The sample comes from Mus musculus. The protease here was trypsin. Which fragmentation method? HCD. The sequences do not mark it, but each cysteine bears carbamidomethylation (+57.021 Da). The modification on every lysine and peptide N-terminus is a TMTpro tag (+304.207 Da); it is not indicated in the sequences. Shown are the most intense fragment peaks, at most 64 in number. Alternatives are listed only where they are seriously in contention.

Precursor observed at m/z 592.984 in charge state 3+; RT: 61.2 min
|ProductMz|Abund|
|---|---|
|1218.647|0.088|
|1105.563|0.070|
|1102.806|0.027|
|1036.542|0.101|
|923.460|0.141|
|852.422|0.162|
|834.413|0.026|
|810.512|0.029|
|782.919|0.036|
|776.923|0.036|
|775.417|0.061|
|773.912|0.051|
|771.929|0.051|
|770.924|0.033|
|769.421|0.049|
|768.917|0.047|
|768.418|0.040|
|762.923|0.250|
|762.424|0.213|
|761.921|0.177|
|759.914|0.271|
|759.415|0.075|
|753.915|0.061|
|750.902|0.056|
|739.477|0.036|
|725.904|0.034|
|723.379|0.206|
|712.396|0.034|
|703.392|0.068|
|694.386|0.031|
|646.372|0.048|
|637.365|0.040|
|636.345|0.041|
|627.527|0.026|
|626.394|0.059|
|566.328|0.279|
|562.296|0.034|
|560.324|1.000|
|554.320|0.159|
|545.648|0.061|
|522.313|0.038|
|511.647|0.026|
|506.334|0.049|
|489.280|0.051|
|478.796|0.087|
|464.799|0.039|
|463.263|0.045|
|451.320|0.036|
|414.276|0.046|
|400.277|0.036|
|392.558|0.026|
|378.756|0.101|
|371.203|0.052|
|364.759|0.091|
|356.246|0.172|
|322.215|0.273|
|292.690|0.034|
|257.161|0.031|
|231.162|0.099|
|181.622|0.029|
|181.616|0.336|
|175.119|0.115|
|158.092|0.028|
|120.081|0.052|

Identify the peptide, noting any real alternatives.
RLS[Phospho]LAESFTNVR
How sure: 0.99

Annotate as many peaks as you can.
y1 175.119
y4 489.280
y5 636.345
y6 723.379
y7 852.422
y8 923.460
y9 1036.542
b1^2 231.162
b3^2 371.203
b5^2 463.263
y1-NH3 158.092
y2-NH3 257.161
y7-H2O 834.413
y10-H3PO4 1105.563
y11-H3PO4 1218.647
b3-H3PO4^2 322.215
b4-H3PO4^2 378.756
b5-H3PO4^2 414.276
b6-H3PO4^2 478.796
b7-H3PO4^2 522.313
b7-H2O^2 562.296
b9-H3PO4^2 646.372
b10-H3PO4^2 703.392
precursor-H3PO4^3 560.324
imm(F) 120.081

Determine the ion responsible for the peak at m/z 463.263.
m/z 463.263, ion b5^2, the first 5 residues (RLSLA), charge 2+.